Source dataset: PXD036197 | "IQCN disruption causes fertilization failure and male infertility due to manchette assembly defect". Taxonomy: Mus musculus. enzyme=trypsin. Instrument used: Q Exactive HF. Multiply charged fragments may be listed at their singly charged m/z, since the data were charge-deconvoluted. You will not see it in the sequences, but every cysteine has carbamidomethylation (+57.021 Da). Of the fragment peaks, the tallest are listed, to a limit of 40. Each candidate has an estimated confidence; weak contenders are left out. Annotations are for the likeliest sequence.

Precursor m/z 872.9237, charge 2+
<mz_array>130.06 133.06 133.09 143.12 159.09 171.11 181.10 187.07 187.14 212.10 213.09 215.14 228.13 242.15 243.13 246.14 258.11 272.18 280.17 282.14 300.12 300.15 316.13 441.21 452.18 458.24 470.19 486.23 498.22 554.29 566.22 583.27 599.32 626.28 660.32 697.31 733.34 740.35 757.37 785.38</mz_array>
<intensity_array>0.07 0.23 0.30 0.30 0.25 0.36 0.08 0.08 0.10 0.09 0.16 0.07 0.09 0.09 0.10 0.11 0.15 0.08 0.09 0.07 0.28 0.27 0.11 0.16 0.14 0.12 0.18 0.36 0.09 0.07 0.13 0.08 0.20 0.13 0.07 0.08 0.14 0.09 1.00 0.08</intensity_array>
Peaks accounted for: {"133.06": "y1", "143.12": "a2", "159.09": "imm(W)", "171.11": "b2", "228.13": "y2-18", "246.14": "y2", "282.14": "b3-18", "300.12": "int(PDS)", "300.15": "b3", "458.24": "a4", "486.23": "b4", "599.32": "b5", "733.34": "y7", "785.38": "b7"}
Peptide: GLEWIGEINPDSSTIN, secure
Modified residues: none; Elemental formula: C76H117N19O28; Theoretical neutral mass: 1743.8315 Da; Precursor error: +0.7 ppm; Bonds covered: 8 of 15; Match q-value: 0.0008; Residues the ladder does not order: G1-L2, G6-E7, I8-N9, P10-T14